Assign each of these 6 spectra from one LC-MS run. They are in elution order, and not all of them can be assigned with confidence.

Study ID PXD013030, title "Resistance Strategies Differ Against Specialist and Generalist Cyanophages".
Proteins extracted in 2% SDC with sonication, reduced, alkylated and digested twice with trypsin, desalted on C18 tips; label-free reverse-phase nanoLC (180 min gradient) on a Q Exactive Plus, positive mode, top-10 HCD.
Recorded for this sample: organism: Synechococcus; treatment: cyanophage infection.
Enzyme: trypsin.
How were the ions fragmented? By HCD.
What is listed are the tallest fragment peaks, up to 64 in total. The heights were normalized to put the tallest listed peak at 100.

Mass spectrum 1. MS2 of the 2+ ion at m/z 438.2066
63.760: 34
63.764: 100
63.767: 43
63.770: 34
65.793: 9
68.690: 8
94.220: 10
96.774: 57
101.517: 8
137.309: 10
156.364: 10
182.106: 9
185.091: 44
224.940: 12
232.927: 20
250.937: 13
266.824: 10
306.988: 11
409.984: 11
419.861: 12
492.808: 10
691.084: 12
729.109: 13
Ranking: no reliable match

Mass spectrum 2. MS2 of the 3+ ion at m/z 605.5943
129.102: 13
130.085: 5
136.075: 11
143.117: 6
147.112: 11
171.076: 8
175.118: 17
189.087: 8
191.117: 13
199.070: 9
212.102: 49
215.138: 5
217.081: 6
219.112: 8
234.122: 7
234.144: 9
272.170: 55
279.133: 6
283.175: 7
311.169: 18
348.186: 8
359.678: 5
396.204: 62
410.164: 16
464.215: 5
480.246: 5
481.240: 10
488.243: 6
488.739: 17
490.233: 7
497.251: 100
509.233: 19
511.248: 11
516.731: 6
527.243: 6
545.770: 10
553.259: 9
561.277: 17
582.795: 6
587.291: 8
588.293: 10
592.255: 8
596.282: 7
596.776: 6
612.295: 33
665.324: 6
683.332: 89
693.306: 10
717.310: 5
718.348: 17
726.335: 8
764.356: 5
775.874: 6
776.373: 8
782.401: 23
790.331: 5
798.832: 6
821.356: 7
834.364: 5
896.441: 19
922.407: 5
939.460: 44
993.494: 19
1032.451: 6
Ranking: unknown

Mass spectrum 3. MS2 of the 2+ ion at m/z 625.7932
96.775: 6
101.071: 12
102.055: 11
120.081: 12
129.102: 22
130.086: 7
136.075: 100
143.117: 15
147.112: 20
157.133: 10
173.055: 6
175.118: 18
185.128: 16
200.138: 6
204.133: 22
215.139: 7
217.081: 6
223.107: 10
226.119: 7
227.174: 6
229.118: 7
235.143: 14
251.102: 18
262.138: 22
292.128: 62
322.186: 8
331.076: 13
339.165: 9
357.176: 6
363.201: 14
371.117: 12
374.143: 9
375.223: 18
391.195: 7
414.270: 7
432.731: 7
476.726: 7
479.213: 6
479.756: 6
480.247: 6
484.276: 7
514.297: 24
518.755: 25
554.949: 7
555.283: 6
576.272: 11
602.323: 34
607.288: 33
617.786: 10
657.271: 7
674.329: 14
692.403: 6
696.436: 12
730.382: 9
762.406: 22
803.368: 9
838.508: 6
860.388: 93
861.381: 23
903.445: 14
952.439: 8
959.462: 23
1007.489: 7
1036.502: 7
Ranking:
  GFSVFHGAEDGK [75%]
Fragment matches: [(102.055, "imm(E)"), (120.081, "imm(F)"), (129.102, "y1-18"), (130.086, "y1-17"), (147.112, "y1"), (204.133, "y2"), (292.128, "b3"), (363.201, "a4"), (391.195, "b4"), (860.388, "y8"), (959.462, "y9")]

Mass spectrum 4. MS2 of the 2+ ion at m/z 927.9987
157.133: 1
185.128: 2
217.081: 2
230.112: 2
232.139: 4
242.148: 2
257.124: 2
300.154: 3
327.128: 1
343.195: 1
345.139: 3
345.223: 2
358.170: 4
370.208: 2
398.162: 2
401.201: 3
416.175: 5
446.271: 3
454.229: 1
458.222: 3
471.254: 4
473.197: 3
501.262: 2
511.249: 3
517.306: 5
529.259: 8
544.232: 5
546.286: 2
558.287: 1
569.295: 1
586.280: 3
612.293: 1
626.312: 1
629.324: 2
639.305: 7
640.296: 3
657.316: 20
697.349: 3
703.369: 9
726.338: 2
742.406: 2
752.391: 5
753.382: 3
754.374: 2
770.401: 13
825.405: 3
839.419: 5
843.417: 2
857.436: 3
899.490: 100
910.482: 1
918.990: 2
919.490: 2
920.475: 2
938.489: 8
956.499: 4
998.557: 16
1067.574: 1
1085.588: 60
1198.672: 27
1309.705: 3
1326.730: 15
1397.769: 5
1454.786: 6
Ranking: no reliable match

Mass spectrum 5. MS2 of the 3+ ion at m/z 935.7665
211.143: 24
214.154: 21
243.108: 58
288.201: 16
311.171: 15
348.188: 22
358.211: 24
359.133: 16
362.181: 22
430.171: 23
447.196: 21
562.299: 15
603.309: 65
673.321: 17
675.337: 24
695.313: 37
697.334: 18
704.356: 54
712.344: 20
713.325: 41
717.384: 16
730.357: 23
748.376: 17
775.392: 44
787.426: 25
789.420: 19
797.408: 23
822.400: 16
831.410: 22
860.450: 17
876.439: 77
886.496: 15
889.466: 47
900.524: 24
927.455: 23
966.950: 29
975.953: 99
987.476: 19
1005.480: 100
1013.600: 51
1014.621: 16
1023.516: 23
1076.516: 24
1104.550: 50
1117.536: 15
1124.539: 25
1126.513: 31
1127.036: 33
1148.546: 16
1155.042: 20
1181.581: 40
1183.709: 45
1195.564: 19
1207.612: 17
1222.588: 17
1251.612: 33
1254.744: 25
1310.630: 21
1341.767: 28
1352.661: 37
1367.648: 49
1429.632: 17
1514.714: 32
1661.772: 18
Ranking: unknown

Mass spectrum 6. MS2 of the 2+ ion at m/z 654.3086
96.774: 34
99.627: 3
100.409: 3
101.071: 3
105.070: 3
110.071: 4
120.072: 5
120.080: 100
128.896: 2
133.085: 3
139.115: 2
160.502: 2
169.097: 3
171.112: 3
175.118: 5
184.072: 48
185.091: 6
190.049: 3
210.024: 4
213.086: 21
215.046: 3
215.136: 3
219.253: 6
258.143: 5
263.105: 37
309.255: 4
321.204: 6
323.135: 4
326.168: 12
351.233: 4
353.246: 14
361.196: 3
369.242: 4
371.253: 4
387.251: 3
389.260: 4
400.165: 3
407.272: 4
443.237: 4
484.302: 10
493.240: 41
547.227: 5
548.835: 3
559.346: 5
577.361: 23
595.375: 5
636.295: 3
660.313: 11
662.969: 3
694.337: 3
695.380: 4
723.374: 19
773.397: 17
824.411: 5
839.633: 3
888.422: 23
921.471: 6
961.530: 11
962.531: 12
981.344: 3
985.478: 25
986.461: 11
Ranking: unassigned